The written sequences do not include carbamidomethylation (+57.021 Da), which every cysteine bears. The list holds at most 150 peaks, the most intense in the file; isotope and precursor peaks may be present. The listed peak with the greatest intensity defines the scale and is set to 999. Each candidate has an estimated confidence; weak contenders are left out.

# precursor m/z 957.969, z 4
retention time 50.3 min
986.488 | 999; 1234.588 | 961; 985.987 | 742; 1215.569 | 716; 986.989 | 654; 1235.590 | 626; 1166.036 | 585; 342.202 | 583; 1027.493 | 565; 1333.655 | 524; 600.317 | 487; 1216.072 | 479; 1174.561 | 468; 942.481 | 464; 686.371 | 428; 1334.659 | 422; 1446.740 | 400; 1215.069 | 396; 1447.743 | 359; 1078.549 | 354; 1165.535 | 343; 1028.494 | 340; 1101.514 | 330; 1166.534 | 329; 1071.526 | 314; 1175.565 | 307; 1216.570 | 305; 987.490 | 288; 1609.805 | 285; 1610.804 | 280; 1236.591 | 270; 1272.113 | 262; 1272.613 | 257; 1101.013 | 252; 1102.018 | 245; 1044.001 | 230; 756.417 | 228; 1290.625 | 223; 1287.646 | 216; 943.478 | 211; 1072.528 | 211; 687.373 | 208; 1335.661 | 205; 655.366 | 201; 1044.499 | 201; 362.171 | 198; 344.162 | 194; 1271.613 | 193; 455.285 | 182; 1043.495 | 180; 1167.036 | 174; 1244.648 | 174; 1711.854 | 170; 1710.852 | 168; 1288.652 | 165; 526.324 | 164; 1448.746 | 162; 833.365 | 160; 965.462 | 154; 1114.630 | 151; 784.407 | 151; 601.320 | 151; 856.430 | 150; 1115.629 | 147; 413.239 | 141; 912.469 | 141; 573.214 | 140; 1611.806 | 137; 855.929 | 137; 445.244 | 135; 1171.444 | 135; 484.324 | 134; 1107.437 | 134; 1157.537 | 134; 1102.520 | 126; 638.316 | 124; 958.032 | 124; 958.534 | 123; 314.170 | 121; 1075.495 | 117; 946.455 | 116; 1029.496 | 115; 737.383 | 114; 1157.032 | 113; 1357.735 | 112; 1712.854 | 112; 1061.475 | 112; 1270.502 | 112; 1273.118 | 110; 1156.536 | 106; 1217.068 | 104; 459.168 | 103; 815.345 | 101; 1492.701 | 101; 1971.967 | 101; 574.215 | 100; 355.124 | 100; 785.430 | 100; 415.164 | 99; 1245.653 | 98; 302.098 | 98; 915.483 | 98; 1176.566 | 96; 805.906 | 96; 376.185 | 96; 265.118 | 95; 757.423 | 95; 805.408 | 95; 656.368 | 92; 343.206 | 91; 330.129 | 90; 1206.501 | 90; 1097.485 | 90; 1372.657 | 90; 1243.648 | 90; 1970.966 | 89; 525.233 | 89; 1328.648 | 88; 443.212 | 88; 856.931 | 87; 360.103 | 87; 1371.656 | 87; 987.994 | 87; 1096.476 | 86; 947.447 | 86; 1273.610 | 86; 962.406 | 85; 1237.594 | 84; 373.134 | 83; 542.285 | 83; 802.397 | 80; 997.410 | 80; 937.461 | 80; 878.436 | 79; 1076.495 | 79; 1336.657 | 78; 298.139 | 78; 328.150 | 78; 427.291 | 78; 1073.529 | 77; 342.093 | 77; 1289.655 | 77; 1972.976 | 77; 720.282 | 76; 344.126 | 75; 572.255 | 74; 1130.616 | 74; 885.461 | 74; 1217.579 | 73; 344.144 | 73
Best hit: no peptide assigned
Observed mass: 3827.847 Da

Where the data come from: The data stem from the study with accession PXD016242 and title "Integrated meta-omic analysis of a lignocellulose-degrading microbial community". Recorded for this sample: organism: SEM1b microbial consortium (Ruminiclostridium thermocellum, Coprothermobacter proteolyticus, Methanothermobacter thermautotrophicus and others); material: cells from culture; medium: spruce cellulose medium; time: 18 h. Proteins were digested with trypsin. For these measurements the instrument was Q Exactive and fragmentation was done by HCD.